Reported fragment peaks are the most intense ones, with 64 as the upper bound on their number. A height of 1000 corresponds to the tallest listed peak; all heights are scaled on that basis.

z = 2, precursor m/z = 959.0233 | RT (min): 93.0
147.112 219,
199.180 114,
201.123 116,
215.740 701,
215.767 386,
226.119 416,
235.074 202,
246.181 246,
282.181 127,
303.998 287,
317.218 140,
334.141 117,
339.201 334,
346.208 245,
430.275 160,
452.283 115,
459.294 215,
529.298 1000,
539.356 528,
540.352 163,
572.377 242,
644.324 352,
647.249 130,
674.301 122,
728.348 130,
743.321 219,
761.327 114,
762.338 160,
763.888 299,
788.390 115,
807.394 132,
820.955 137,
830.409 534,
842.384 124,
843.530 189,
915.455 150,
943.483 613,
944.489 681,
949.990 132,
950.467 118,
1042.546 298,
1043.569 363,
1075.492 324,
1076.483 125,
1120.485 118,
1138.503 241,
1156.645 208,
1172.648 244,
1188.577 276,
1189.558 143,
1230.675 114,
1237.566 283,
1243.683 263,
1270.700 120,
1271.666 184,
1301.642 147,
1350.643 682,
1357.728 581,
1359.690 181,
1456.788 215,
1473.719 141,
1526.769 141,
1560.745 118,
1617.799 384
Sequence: ILSM(+15.99)VNADDVSAIILAQK
Confidence in the match: 99%
Chemical formula: C83H145N21O28S
Calculated mass: 1916.0289 Da
Precursor error: +1.7 ppm
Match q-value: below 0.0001
Neutral mass: 1916.032 Da
Residues whose order the peaks leave open: I1-M4, D8-V10, S11-I13, A16-Q17
Assignments:
y1: 147.112
a2: 199.180
y3: 346.208
y4: 459.294
y5: 572.377
y8: 843.530
y11: 1172.648
y12: 1243.683
y13: 1357.728
y14: 1456.788
Probable second peptide in the scan: ISVGSDSDLVIWDPDAVK (2+), giving b2 201.123, y2 246.181, y3 317.218, y5 529.298, y6 644.324, b8 761.327, y8 943.483, y9 1042.546

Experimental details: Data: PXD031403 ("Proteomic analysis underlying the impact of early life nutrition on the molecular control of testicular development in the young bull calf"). Species sampled: Bos taurus. The sample: material: testes parenchyma. Digestion of the proteins employed trypsin. MS/MS on Q Exactive, fragmentation by HCD.